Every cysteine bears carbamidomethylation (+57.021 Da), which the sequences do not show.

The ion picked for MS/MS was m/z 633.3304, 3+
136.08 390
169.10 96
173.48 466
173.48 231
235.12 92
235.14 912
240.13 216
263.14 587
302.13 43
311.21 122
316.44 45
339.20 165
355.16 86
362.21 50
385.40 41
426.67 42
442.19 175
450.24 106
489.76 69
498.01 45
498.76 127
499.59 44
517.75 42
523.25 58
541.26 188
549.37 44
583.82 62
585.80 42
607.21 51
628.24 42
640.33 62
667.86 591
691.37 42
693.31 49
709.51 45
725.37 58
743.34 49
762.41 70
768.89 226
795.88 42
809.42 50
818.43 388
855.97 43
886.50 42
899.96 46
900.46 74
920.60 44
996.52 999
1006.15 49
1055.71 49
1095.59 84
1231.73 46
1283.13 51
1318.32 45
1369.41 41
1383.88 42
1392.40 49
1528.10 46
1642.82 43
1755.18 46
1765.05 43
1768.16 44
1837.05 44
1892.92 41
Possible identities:
1) VYVSDPAAVPHATVQTSR (99%)
Calculated mass: 1896.9694 Da
Backbone bonds with an ion: 11 of 17
Neutral mass: 1896.969 Da
Order not fixed by the main ion series: P6-A7, T13-R18
Interpreted peaks:
691.37: y6
762.41: y7
450.24: y8(2+)
996.52: y9
498.76: y9(2+)
1095.59: y10
583.82: y11(2+)
667.86: y13(2+)
725.37: y14(2+)
768.89: y15(2+)
818.43: y16(2+)
899.96: y17(2+)
263.14: b2
362.21: b3
489.76: y9-H2O(2+)
809.42: y16-H2O(2+)
235.14: a2
169.10: int(PA)
235.12: int(PH)
240.13: int(PAA)
302.13: int(VSD)
339.20: int(PAAV)
355.16: int(DPAA)
136.08: imm. Y
900.46: y17(2+) 13C

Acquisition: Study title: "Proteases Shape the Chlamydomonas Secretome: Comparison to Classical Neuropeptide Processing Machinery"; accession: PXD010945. Sample organism: Chlamydomonas reinhardtii. Sample details: material: soluble secretome of mating gametes; extract: SDS-PAGE gel slice, tryptic digest. Cleavage enzyme: trypsin. Peptides were fragmented with HCD and the spectra were recorded on Orbitrap Fusion.